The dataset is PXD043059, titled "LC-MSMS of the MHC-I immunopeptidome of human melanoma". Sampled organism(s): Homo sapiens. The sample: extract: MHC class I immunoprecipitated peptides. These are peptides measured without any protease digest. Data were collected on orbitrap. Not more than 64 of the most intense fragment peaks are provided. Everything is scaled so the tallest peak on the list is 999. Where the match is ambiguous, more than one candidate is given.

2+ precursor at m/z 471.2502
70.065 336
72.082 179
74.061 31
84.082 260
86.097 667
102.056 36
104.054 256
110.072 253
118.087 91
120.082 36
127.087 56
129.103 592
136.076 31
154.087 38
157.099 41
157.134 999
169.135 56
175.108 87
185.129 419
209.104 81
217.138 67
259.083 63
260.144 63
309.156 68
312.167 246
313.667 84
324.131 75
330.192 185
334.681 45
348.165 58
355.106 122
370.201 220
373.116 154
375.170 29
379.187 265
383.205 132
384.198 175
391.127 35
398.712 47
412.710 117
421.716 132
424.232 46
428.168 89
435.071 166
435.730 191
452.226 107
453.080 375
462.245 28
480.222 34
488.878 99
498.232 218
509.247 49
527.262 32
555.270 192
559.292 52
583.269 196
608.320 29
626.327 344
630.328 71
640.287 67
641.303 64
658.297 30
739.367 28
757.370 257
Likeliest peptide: ALMKDAHGV
Est. probability: 99%
Formula: C40H68N12O12S; From protein: Intraflagellar transport protein 22 homolog (IFT22, Q9H7X7); Position in protein: 76-84; Order taken from the database: none
Matched peaks:
- 118.087: y1
- 175.108: y2
- 312.167: y3
- 383.205: y4
- 498.232: y5
- 626.327: y6
- 313.667: y6++
- 757.370: y7
- 379.187: y7++
- 435.730: y8++
- 185.129: b2
- 559.292: b5
- 630.328: b6
- 384.198: b7++
- 412.710: b8++
- 157.099: y2-H2O
- 480.222: y5-H2O
- 608.320: y6-H2O
- 157.134: a2
- 462.245: p-H2O++
- 209.104: AH internal
- 260.144: MK internal
- 324.131: DAH internal
- 375.170: MKD internal
- 452.226: KDAH internal
- 72.082: imm. V
- 84.082: imm. K-NH3
- 86.097: imm. L/I
- 104.054: imm. M
- 110.072: imm. H